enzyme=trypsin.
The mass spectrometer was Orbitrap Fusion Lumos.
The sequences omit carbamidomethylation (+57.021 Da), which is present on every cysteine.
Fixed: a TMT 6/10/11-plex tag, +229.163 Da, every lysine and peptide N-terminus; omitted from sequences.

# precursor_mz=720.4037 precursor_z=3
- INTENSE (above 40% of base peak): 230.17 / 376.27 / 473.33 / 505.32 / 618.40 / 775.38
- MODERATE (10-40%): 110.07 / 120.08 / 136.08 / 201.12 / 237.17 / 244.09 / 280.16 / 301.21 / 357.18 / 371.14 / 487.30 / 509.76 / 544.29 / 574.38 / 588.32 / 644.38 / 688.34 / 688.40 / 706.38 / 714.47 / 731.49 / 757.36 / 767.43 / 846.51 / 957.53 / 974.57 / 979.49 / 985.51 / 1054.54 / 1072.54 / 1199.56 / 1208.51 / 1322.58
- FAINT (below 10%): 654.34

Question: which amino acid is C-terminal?
K, that is, lysine.

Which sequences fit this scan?
AQDGSSPLSLQDLIEK, probability 99%

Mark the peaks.
201.12: internal LS, 230.17: intact tag, 244.09: internal QD, 301.21: b1+, 357.18: internal LQD, 376.27: y1+, 487.30: y2-H2O+, 505.32: y2+, 544.29: b3+, 618.40: y3+, 654.34: internal PLSLQD, 688.34: b5+, 731.49: y4+, 757.36: b6-H2O+, 775.38: b6+, 846.51: y5+, 974.57: y6+, 985.51: b8+, 1054.54: b9-H2O+, 1072.54: b9+

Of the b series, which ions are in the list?
b1, b3, b5, b6, b8 and b9.

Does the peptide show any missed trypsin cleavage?
Zero missed sites.

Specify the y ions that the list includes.
y1, y2, y3, y4, y5 and y6.